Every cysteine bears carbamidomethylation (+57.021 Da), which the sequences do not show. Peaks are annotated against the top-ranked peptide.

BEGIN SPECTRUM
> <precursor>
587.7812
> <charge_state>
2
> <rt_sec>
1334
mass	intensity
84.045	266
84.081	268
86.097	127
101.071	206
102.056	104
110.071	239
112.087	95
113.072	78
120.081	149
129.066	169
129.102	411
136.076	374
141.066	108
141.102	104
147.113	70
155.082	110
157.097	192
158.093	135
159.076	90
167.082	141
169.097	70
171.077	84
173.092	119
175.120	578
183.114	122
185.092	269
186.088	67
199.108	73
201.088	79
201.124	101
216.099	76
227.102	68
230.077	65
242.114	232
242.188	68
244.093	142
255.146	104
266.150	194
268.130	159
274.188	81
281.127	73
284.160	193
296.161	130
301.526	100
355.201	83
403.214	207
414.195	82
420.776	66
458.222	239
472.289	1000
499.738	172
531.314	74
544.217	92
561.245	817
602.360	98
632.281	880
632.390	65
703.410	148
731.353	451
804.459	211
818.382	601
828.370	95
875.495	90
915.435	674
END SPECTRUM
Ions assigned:
175.120 y1
561.245 y4
632.281 y5
731.353 y6
818.382 y7
915.435 y8
458.222 y8^2
159.076 b2
158.093 y1-NH3
544.217 y4-NH3
499.738 y9-H2O^2
141.066 b2-H2O
242.114 b3-H2O
266.150 internal PSV-H2O
284.160 internal PSV
355.201 internal PSVA
84.045 immonium E-H2O
102.056 immonium E
112.087 immonium R-NH3
Proposed peptides:
1. ASTPSVAPCER	near certain, 99%
Neutral mass: 1173.548 Da | Order not fixed by the main ion series: A1-S2, P8-E10

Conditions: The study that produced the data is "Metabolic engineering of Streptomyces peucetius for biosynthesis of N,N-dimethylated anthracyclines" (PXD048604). The sample material stems from Streptomyces peucetius subsp. caesius. The proteins were cleaved with trypsin. Mass spectrometer: Q Exactive HF. Fragmentation method: HCD.